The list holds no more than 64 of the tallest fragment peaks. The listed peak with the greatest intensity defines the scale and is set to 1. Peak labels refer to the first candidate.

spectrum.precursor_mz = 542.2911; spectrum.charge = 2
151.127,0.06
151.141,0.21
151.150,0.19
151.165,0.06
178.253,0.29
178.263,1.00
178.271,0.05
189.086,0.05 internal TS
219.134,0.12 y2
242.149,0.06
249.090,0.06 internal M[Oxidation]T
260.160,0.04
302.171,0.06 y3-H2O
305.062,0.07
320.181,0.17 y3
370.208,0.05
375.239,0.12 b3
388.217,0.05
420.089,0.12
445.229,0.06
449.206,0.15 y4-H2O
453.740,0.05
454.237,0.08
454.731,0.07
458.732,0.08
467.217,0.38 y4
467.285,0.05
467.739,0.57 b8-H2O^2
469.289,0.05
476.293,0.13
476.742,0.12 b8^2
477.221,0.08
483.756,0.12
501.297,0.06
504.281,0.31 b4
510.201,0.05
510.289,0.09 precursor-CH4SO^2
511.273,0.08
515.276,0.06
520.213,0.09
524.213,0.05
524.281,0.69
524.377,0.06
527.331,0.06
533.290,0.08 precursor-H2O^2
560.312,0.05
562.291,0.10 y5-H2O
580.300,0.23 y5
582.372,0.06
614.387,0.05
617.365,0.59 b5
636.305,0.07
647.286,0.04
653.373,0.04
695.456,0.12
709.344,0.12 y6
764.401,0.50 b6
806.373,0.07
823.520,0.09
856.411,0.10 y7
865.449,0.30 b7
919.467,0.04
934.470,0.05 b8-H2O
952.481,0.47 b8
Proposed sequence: KVFELM[Oxidation]TSL
Estimated confidence: 99%
Alternative assignments: none
Modifications: oxidation on M6 | Elemental formula: C49H82N10O15S | Error: -0.5 ppm | Backbone bonds with an ion: 7 of 8 | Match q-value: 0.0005 | Protein match: Proteasome activator complex subunit 1 (PSME1, Q06323) | Taxon: Homo sapiens | Order not shown by the fragments: K1-V2

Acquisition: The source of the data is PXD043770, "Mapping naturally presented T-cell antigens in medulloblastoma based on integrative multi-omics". The sample comes from Homo sapiens. No protease was added before measurement. Instrument: Orbitrap Fusion Lumos, CID.